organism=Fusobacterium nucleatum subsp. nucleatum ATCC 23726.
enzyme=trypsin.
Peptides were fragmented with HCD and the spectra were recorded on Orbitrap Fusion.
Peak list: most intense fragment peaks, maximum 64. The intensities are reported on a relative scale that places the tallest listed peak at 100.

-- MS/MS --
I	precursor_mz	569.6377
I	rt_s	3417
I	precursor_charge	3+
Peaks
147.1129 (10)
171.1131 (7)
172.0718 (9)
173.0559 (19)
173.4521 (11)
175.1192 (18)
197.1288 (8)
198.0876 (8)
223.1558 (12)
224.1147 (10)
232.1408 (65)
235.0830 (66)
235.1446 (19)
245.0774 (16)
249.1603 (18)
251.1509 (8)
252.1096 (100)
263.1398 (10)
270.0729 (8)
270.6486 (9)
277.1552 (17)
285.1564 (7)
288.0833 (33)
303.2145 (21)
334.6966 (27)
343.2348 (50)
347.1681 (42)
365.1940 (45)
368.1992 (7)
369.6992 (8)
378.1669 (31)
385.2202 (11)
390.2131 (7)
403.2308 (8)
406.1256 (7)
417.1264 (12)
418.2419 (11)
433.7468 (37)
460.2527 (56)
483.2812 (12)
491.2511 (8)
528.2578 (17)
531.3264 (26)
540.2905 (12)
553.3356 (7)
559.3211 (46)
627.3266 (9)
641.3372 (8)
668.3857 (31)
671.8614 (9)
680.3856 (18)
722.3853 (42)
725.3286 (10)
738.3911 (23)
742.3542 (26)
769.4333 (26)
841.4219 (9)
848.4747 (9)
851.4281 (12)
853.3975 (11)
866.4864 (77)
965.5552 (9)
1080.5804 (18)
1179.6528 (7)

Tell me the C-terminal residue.
Lysine, i.e. K.

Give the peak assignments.
147.1129  y1
303.2145  y2
418.2419  y3
531.3264  y4
668.3857  y5
334.6966  y5++
769.4333  y6
385.2202  y6++
866.4864  y7
433.7468  y7++
965.5552  y8
483.2812  y8++
1080.5804  y9
1179.6528  y10
671.8614  y11++
252.1096  b2
365.1940  b3
528.2578  b4
627.3266  b5
742.3542  b6
841.4219  b7
848.4747  y7-H2O
235.0830  b2-NH3
725.3286  b6-NH3
224.1147  a2
197.1288  int. VP
223.1558  int. HI-CO
235.1446  int. YV-CO
249.1603  int. IY-CO
251.1509  int. HI
263.1398  int. YV
277.1552  int. IY
378.1669  int. YVD
491.2511  int. IYVD

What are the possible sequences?
NHIYVDVPTHIDRK
Conf.: firm, 99%

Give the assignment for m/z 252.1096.
The peak at m/z 252.1096 belongs to b2, i.e. the first 2 residues (NH), charge 1+.